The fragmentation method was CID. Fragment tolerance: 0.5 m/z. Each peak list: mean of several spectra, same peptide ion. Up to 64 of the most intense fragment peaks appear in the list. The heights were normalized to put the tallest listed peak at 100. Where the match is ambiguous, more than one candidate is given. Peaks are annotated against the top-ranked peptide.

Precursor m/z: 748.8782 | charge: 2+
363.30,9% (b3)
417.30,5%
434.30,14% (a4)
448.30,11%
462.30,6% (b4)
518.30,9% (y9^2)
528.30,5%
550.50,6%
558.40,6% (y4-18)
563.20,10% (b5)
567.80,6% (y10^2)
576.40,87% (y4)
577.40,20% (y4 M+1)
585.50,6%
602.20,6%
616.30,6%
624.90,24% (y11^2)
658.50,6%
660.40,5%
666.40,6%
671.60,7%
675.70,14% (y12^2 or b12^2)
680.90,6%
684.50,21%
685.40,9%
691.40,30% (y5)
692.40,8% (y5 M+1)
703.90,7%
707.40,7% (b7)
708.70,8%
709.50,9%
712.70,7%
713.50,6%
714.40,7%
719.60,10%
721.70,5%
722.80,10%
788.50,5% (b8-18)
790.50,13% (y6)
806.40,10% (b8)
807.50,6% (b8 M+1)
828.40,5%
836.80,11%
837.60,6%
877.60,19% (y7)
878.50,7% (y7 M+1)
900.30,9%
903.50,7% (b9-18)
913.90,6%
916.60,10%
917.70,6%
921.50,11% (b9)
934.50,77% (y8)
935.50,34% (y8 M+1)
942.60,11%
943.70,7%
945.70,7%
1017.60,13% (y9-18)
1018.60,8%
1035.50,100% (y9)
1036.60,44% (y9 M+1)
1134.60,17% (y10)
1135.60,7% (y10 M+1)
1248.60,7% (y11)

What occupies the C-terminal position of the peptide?
Residue: lysine (K).

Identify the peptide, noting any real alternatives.
FTNVTGSVDWRSK - 0.99

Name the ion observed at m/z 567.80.
m/z 567.80 is y10^2: the last 10 residues (VTGSVDWRSK), charge 2+.